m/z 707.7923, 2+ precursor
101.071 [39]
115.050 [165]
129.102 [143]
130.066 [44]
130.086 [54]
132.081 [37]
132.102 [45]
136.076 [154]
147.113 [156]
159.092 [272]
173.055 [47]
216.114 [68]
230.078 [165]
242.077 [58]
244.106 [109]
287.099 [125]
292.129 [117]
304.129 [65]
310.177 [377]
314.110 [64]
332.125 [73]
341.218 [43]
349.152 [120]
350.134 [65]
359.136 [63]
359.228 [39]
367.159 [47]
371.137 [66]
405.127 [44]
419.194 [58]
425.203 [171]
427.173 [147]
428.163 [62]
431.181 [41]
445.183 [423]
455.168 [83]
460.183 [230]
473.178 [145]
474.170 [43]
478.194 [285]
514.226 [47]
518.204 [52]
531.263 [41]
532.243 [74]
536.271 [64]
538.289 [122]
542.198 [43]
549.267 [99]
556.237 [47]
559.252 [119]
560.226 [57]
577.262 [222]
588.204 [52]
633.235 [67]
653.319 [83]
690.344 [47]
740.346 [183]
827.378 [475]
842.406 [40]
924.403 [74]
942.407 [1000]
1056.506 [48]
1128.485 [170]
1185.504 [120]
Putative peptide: GGDGWDSSDLDYK (prob. 99%)
Modifications: none; Elemental formula: C60H83N15O25; Precursor mass error: +1.1 ppm; Cleavages seen: 11 of 12; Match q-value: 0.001; Protein: Amino acid/amide ABC transporter substrate-binding protein, HAAT family (SAMN02745219_00937, A0A1M6DJ32); Order not shown by the fragments: none
Fragment matches:
- 147.113: y1
- 310.177: y2
- 425.203: y3
- 538.289: y4
- 653.319: y5
- 740.346: y6
- 827.378: y7
- 942.407: y8
- 1128.485: y9
- 1185.504: y10
- 115.050: b2
- 230.078: b3
- 287.099: b4
- 473.178: b5
- 588.204: b6
- 129.102: y1-H2O
- 130.086: y1-NH3
- 924.403: y8-H2O
- 556.237: y9-NH3²⁺
- 455.168: b5-H2O
- 445.183: a5
- 173.055: int. GD
- 216.114: int. GW-CO
- 244.106: int. GW
- 359.136: int. DGW
- 405.127: int. DSSD
- 431.181: int. SDLD
- 136.076: immonium Y
- 159.092: immonium W

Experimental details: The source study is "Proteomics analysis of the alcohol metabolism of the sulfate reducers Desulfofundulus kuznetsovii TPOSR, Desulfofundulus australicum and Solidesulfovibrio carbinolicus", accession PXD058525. Cleaved with trypsin. How were the spectra acquired? On Orbitrap Exploris 480, using HCD.